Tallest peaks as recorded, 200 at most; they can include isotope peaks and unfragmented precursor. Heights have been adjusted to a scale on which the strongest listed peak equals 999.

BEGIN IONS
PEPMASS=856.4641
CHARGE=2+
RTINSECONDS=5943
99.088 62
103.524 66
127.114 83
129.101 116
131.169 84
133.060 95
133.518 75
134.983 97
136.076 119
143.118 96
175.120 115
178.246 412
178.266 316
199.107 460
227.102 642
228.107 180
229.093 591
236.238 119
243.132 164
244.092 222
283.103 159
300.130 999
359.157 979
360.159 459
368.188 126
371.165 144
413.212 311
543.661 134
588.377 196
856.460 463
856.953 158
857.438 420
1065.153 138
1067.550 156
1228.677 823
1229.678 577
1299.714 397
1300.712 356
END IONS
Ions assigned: 300.13 -> b3 | 1228.68 -> y12 | 229.09 -> b2 | 1229.68 -> y12+i | 856.46 -> prec²⁺ | 1299.71 -> y13 | 1300.71 -> y13+i | 413.21 -> b4 | 588.38 -> y6 | 283.10 -> b3-NH3 | 129.10 -> y1-H2O
Proposed peptide: NNAIAPDISIDGLSALK
Probability: 0.90
Other possibilities: none in contention
Modified residues: none; Share of listed intensity explained: 45%; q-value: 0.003

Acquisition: Yeast (Saccharomyces cerevisiae) strains expressing HA-tagged Tom40 or a Tom40-18 variant were compared with a pdr5-deletion strain carrying the empty p426-ADH vector, four replicates each. The design likely probes proteins associated with the mitochondrial outer membrane translocase Tom40. Sample details: organism: Saccharomyces cerevisiae. The digesting enzyme was trypsin. Ion dissociation was performed by HCD.